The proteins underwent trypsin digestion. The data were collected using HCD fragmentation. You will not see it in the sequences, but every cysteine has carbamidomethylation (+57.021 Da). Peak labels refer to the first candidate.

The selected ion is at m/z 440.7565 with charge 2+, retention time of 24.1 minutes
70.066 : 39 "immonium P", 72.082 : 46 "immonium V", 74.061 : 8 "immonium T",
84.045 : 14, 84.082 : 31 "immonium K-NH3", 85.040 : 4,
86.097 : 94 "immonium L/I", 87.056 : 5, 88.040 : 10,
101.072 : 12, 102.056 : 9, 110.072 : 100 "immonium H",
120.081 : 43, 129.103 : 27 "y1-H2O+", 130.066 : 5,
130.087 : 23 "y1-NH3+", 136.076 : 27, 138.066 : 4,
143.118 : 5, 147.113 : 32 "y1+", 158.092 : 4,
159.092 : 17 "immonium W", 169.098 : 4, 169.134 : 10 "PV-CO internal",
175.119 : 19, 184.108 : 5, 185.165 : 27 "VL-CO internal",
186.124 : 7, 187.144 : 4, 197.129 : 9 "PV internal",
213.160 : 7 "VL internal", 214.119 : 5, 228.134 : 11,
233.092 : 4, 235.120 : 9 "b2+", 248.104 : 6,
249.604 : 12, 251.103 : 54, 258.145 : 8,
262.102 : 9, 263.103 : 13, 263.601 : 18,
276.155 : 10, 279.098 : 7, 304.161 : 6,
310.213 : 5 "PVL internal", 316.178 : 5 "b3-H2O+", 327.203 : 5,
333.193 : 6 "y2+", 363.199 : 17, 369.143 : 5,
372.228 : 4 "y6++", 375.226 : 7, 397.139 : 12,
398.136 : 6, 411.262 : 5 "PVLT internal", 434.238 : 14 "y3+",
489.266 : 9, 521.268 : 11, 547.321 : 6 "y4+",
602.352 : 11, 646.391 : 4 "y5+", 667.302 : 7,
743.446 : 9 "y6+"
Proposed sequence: HPVLTWK
P(correct): 0.99
Molecular formula: C43H65N11O9
Precursor mass error: +2.0 ppm
Backbone bonds with an ion: 6 of 6